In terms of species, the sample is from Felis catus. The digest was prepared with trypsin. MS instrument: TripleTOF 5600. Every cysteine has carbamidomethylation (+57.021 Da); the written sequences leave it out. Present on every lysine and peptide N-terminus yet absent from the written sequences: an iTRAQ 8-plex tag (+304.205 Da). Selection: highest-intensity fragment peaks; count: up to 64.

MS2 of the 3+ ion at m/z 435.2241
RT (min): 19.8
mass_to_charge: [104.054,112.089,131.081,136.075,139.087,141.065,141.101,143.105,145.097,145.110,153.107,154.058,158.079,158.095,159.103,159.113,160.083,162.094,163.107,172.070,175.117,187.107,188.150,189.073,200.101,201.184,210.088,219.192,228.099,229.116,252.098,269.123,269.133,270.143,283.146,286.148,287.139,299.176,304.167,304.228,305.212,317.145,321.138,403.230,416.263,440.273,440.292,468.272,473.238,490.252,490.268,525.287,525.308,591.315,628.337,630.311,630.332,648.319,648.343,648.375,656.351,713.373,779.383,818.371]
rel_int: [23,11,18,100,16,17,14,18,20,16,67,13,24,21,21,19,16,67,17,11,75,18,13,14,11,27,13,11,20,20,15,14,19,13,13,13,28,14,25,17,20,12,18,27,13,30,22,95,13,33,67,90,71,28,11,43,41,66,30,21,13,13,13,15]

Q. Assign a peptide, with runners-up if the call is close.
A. YGMGTSVER [very high, 99%]

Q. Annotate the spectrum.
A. 104.054 (immonium M), 112.089 (immonium R-NH3), 136.075 (immonium Y), 158.095 (y1-NH3), 175.117 (y1), 189.073 (internal GM), 286.148 (y2-H2O), 287.139 (y2-NH3), 304.167 (y2), 403.230 (y3), 440.273 (a1), 468.272 (b1), 473.238 (y4-NH3), 490.268 (y4), 525.287 (b2), 591.315 (y5), 628.337 (a3), 630.311 (y6-H2O), 648.343 (y6), 656.351 (b3), 713.373 (b4), 779.383 (y7), 818.371 (y8-H2O)